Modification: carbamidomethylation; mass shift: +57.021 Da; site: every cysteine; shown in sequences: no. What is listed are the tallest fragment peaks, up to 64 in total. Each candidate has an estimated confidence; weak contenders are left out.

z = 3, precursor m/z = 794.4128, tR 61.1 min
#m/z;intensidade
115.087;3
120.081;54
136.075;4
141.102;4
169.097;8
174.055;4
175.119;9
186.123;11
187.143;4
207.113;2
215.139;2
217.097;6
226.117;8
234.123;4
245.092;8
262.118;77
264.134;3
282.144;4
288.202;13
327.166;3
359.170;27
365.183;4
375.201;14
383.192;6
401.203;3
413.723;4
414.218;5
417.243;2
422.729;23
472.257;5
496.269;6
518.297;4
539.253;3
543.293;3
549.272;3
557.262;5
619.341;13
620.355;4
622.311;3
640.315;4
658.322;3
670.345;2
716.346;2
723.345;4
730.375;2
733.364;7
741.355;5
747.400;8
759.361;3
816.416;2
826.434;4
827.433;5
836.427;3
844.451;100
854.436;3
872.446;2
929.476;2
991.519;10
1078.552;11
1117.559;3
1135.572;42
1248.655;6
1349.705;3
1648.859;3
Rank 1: FNLPAW(kyn)PTTTIGSFPQTTEIR [highly likely]
Elemental formula: C109H165N27O33
Bond coverage: 17 of 20
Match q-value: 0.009
Precursor neutral mass: 2380.217 Da
Order taken from the database: F1-N2, P7-T9
Ion assignments:
imm F	120.081
int. PA-CO	141.102
int. PA	169.097
y1	175.119
int. TI-CO	187.143
int. TI	215.139
int. PQ	226.117
a2	234.123
b2-NH3	245.092
b2	262.118
y2	288.202
int. PQT	327.166
int. PAW(kyn)	359.170
b3	375.201
int. PTTT	401.203
y7-H2O++	413.723
y7-NH3++	414.218
y3	417.243
y7++	422.729
b4	472.257
y8++	496.269
y4	518.297
b5	543.293
y5	619.341
int. PAW(kyn)PTT	658.322
b6-NH3	716.346
y6-NH3	730.375
b6	733.364
y6	747.400
y15-NH3++	816.416
y7-H2O	826.434
y7-NH3	827.433
y7	844.451
y8	991.519
y9	1078.552
y10	1135.572
y11	1248.655
y12	1349.705
y15	1648.859

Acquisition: Cleaved with trypsin. Which instrument and fragmentation? Q Exactive and HCD.